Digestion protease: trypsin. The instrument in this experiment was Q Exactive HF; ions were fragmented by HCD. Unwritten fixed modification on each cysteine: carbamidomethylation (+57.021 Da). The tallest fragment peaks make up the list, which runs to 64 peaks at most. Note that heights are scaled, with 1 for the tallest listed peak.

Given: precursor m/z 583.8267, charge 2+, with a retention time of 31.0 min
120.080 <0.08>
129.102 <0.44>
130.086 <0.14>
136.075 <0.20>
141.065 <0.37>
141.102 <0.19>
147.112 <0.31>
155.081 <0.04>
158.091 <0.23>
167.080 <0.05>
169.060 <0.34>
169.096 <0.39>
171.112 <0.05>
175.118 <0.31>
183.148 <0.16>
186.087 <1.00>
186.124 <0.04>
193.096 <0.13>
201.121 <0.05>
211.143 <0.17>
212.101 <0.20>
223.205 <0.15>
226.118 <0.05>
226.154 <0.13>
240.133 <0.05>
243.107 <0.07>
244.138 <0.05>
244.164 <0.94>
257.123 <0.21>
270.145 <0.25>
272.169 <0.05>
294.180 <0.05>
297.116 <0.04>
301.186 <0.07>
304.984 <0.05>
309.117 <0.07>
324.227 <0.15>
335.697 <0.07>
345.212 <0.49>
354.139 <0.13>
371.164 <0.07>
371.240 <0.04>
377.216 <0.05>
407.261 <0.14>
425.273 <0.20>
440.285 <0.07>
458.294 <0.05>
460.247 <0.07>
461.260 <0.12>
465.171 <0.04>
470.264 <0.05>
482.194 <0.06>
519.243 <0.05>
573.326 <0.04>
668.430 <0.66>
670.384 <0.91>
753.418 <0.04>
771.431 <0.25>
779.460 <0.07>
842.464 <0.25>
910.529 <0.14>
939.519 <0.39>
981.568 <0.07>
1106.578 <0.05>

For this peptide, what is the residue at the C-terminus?
K (lysine).

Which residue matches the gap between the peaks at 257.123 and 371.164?
Gap of 114.041 observed, consistent with residue mass 114.043 for asparagine (N).

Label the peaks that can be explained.
147.112 → y1 +K
244.164 → y2 +P
345.212 → y3 +T
458.294 → y4 +L
668.430 → y6 +PL
910.529 → y8 +NQ
981.568 → y9 +A
186.087 → b2 +AN
257.123 → b3 +A
371.164 → b4 +N
129.102 → y1-H2O
130.086 → y1-NH3
226.154 → y2-H2O
440.285 → y4-H2O
779.460 → y7-NH3
169.060 → b2-NH3
354.139 → b4-NH3
482.194 → b5-NH3
158.091 → a2
183.148 → int PL-CO
211.143 → int PL
226.118 → int QP
243.107 → int NQ
324.227 → int PLL
425.273 → int PLLT

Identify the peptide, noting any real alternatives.
ANANQPLLTPK
Confidence in the match: near certain